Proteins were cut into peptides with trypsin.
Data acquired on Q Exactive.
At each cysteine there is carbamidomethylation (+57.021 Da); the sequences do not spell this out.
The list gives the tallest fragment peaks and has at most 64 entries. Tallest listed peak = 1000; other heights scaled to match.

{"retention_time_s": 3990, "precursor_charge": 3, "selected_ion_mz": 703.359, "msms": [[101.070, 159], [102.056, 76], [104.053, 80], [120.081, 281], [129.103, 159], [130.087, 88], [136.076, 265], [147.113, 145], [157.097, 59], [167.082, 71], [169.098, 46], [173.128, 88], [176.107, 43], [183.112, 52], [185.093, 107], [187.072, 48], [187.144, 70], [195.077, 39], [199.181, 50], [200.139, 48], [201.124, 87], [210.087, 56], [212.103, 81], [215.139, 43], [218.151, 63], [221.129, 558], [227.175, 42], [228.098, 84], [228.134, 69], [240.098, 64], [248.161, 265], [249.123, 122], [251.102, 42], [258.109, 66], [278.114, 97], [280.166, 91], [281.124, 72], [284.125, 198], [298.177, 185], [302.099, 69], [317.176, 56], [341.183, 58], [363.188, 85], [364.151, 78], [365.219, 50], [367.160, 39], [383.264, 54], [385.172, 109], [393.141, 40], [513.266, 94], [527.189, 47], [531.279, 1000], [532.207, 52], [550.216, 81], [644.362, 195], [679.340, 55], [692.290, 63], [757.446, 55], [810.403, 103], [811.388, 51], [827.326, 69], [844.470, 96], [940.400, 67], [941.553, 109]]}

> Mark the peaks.
147.113 = y_1; 248.161 = y_2; 363.188 = y_3; 531.279 = y_5; 644.362 = y_6; 757.446 = y_7; 249.123 = b_2; 364.151 = b_3; 550.216 = b_5; 827.326 = b_7; 940.400 = b_8; 129.103 = y_1-H2O; 130.087 = y_1-NH3; 513.266 = y_5-H2O; 532.207 = b_5-H2O; 221.129 = a_2; 157.097 = int PS-CO; 167.082 = int PS-H2O; 169.098 = int PA; 173.128 = int SI-CO; 183.112 = int SI-H2O; 185.093 = int PS; 187.072 = int DA; 199.181 = int LI-CO; 200.139 = int NL-CO; 201.124 = int SI; 212.103 = int NP; 227.175 = int LI; 228.134 = int NL; 278.114 = int YN; 280.166 = int PSI-H2O; 284.125 = int PAD; 298.177 = int PSI; 302.099 = int DAD; 385.172 = int PADT; 393.141 = int DYN; 120.081 = Imm-F; 136.076 = Imm-Y

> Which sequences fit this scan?
TFDADYNLINPSIIPADTK
P(correct): 0.99

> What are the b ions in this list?
b2, b3, b5, b7 and b8.